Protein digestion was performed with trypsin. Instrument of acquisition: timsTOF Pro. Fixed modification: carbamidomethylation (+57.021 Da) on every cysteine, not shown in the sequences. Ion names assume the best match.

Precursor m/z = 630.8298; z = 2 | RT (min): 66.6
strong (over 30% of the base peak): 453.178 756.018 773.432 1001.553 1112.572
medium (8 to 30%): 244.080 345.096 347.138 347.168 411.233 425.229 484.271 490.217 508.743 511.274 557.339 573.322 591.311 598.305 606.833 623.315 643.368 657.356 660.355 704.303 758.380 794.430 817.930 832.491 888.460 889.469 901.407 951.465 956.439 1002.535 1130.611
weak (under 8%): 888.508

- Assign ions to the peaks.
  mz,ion
573.322,y5
660.355,y6 +S
773.432,y7 +L
888.460,y8 +D
1001.553,y9 +I
1112.572,y10-17

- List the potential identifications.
  1. MQIDLSTLDPK, very strong

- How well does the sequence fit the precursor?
  +1.5 ppm, based on a calculated m/z of 630.8288.

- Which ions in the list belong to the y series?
  y5, y6, y7, y8 and y9.